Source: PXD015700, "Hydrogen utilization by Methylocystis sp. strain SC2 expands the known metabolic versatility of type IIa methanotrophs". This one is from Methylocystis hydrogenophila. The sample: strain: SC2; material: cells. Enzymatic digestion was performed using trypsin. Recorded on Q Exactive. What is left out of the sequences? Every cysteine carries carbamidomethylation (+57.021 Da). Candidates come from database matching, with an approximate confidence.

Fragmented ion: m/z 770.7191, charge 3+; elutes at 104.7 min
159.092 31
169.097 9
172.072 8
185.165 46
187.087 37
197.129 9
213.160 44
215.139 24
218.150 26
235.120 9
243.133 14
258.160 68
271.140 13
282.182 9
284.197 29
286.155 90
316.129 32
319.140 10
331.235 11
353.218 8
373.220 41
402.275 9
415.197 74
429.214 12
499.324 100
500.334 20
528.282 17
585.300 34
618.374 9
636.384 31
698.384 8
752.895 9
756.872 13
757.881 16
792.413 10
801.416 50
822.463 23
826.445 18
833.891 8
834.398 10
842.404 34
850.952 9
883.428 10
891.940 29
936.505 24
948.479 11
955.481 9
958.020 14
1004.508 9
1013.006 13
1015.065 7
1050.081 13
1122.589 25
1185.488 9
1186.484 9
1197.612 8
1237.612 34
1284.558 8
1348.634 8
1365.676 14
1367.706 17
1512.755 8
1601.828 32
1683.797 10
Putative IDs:
  VWEIVGNFQDWNWHPAIAK, probability 99%
Molecular formula: C111H152N28O27
Monoisotopic mass: 2309.1382 Da
Error: -1.2 ppm
Intensity explained: 68%
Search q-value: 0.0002
Measured neutral mass: 2309.135 Da
Matched peaks: 499.324 y(5) | 286.155 b(2) | 415.197 b(3) | 258.160 a(2) | 185.165 int(IV-CO) | 213.160 int(IV) | 1237.612 y(10) | 842.404 y(14)++ | 316.129 int(WE) | 159.092 imm W | 636.384 y(6) | 891.940 y(15)++ | 218.150 y(2) | 1122.589 y(9) | 215.139 int(EI-CO) | 936.505 y(8) | 822.463 y(7) | 528.282 b(4) | 1365.676 y(11) | 243.133 int(EI) | 1013.006 y(17)++ | 271.140 int(VGN) | 756.872 y(12)++ | 429.214 int(WEI) | 948.479 y(16)++ | 331.235 y(3) | 319.140 int(GNF) | 834.398 y(14)-NH3++ 13C | 883.428 y(15)-NH3++ | 1683.797 y(14) | 235.120 int(HP) | 169.097 int(PA) | 402.275 y(4) | 282.182 int(PAI) | 833.891 y(14)-NH3++ | 172.072 int(GN) | 353.218 int(PAIA) | 1348.634 y(11)-NH3